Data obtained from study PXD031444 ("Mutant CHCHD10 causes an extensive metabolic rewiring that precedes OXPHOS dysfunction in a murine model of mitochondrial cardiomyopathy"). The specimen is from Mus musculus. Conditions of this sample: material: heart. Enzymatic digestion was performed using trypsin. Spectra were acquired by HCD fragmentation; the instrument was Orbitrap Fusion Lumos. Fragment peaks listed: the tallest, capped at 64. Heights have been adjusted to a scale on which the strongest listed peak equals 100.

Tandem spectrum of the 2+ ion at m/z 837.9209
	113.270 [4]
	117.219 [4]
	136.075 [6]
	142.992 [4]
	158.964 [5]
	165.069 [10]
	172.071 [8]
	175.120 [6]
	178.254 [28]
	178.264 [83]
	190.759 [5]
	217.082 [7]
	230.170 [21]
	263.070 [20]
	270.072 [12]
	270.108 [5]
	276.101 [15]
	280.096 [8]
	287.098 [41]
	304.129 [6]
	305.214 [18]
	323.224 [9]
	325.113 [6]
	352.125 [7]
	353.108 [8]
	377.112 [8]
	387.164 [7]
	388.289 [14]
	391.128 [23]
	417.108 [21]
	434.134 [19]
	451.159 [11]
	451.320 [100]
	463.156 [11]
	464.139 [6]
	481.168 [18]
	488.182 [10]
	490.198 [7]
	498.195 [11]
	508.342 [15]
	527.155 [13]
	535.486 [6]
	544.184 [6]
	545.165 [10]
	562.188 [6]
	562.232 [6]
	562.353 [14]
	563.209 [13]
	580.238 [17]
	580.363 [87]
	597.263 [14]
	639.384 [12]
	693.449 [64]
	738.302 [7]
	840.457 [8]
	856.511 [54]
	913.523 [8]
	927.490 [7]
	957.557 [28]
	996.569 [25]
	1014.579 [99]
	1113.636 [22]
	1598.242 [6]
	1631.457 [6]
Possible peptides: {"GNDM(ox)QVGTYIEK(tmtpro)": "99%"}
Calculated mass: 1673.8255 Da; Explained intensity: 61%; Backbone bonds with an ion: 10 of 11; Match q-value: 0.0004; Organism: Mus musculus; Neutral mass: 1673.827 Da; Residues whose order the peaks leave open: G1-N2
Fragment assignments: y1 at 451.320 | y2 at 580.363 | y3 at 693.449 | y4 at 856.511 | y5 at 957.557 | y6 at 1014.579 | b2 at 172.071 | b3 at 287.098 | b4 at 434.134 | b5 at 562.188 | y2-H2O at 562.353 | y6-H2O at 996.569 | b3-NH3 at 270.072 | b4-NH3 at 417.108 | b5-CH4SO at 498.195 | b5-H2O at 544.184 | b5-NH3 at 545.165 | b6-CH4SO at 597.263 | int. DM(ox) at 263.070 | int. M(ox)Q at 276.101 | int. NDM(ox) at 377.112 | int. DM(ox)Q at 391.128 | int. DM(ox)QV at 490.198 | imm Y at 136.075 | whole tag at 305.214